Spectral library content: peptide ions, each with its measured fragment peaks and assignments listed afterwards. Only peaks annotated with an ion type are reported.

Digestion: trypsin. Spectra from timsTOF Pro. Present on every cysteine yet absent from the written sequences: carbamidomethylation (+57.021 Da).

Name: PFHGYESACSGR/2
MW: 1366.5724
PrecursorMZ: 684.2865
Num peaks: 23
285.13 4 int FH
354.19 2 a3
364.18 3 b3-H2O
382.18 22 b3
439.20 5 b4
479.20 5 y4
487.19 2 int HGYE
550.23 8 y5
553.22 6 y10-H2O++
562.23 100 y10++
574.27 4 a5
602.26 12 b5
635.76 25 y11++
637.27 25 y6
675.28 18 precursor-H2O++
703.31 2 a6
731.31 11 b6
766.31 31 y7
929.37 27 y8
968.38 2 y9-H2O
986.39 87 y9
1123.44 15 y10
1270.51 2 y11
Match probability: 0.99

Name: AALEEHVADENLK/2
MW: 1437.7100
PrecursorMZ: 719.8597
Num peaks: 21
357.21 14 y3-NH3
423.19 20 int HVAD
463.24 20 y8++
503.28 32 y4
527.76 24 y9++
590.27 11 b11++
623.31 29 a6
648.82 23 y11++
651.30 23 b6
689.34 100 y6
710.85 10 precursor-H2O++
711.35 24 precursor-NH3++
750.37 52 b7
788.41 77 y7
925.46 84 y8
936.44 23 b9
1037.48 12 y9-NH3
1054.51 33 y9
1065.47 15 b10
1179.52 12 b11
1183.55 20 y10
Match probability: 0.99

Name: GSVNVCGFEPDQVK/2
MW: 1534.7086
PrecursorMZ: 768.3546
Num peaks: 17
226.11 15 b3-H2O
340.16 16 b4-H2O
341.14 17 b4-NH3
358.17 39 b4
440.21 23 b5-NH3
457.23 65 b5
568.30 18 y5-H2O
580.77 15 y10-H2O++
586.31 77 y5
600.24 13 b6-NH3
646.80 15 y11++
715.35 49 y6
821.35 33 b8
862.42 12 y7
919.44 58 y8
1079.47 100 y9
1178.54 39 y10
Match probability: 0.99